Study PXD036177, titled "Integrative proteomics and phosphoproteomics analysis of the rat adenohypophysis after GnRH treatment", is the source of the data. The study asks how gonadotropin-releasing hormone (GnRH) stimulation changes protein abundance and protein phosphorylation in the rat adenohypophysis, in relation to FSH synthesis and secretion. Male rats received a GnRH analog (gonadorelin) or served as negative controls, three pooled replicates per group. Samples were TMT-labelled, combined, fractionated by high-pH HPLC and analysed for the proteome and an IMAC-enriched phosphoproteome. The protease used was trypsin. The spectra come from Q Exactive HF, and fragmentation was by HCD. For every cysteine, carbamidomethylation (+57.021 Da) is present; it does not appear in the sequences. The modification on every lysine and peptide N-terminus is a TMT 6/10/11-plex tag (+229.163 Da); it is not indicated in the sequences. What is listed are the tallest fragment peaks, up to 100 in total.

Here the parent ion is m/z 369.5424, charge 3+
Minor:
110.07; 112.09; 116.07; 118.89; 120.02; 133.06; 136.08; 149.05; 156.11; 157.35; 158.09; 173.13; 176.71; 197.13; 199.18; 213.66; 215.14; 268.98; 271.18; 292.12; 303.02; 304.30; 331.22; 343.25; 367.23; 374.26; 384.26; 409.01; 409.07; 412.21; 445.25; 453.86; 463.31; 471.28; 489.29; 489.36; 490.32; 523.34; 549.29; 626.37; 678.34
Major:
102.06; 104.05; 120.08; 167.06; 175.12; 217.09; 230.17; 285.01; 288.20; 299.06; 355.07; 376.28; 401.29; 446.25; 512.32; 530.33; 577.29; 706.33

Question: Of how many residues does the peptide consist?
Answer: 7 residues in total.

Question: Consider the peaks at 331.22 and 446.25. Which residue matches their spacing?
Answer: That is a gap of 115.03, so it matches aspartate (D) (residue mass 115.03).

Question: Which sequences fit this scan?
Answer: TDMELLR 99%

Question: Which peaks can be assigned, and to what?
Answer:
102.06	imm. E
104.05	imm. M
112.09	imm. R-NH3
158.09	y1-NH3
175.12	y1
230.17	whole tag
271.18	y2-NH3
288.20	y2
331.22	b1
384.26	y3-NH3
401.29	y3
446.25	b2
512.32	y4-H2O
530.33	y4
549.29	a3
577.29	b3
678.34	a4
706.33	b4